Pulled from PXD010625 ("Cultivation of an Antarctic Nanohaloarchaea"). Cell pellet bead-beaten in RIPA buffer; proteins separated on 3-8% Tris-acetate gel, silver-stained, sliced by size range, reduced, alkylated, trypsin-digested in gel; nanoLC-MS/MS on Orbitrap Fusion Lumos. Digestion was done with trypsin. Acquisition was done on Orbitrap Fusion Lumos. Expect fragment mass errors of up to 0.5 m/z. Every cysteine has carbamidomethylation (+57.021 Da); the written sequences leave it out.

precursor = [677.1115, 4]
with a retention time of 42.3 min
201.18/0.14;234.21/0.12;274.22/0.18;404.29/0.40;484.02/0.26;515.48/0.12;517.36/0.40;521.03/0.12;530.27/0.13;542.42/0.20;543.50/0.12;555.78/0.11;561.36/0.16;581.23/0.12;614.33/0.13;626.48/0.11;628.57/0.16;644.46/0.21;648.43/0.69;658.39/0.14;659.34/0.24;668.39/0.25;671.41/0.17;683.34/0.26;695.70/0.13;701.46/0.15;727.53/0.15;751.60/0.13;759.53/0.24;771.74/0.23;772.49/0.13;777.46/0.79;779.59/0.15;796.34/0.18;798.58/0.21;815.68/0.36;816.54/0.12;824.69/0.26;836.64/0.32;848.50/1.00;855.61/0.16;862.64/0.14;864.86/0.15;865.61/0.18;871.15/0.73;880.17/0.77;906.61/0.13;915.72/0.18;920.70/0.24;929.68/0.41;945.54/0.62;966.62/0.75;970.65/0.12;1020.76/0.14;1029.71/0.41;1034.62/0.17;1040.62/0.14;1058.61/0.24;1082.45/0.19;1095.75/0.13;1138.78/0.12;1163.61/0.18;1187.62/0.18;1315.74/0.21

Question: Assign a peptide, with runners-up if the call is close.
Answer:
1. LSTKLTGDEIEQKVESVAEMLGISK (prob. 0.99)

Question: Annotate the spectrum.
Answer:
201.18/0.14 b2;234.21/0.12 y2;274.22/0.18 a3;404.29/0.40 y4;484.02/0.26 unknown;515.48/0.12 unknown;517.36/0.40 y5;521.03/0.12 unknown;530.27/0.13 unknown;542.42/0.20 unknown;543.50/0.12 unknown;555.78/0.11 unknown;561.36/0.16 unknown;581.23/0.12 unknown;614.33/0.13 unknown;626.48/0.11 b6-H2O;628.57/0.16 unknown;644.46/0.21 b6;648.43/0.69 y6;658.39/0.14 b12 2+;659.34/0.24 unknown;668.39/0.25 unknown;671.41/0.17 unknown;683.34/0.26 unknown;695.70/0.13 unknown;701.46/0.15 b7;727.53/0.15 unknown;751.60/0.13 unknown;759.53/0.24 unknown;771.74/0.23 unknown;772.49/0.13 unknown;777.46/0.79 y7;779.59/0.15 unknown;796.34/0.18 unknown;798.58/0.21 unknown;815.68/0.36 unknown;816.54/0.12 unknown;824.69/0.26 y15 2+;836.64/0.32 b15 2+;848.50/1.00 y8;855.61/0.16 unknown;862.64/0.14 unknown;864.86/0.15 y24 3+;865.61/0.18 unknown;871.15/0.73 b16-H2O 2+;880.17/0.77 b16 2+;906.61/0.13 unknown;915.72/0.18 unknown;920.70/0.24 b17-H2O 2+;929.68/0.41 b17 2+;945.54/0.62 b9 or y17 2+;966.62/0.75 unknown;970.65/0.12 unknown;1020.76/0.14 b19-H2O 2+;1029.71/0.41 b19 2+;1034.62/0.17 y10;1040.62/0.14 b10-H2O;1058.61/0.24 b10;1082.45/0.19 unknown;1095.75/0.13 unknown;1138.78/0.12 y21 2+;1163.61/0.18 y11;1187.62/0.18 b11;1315.74/0.21 b12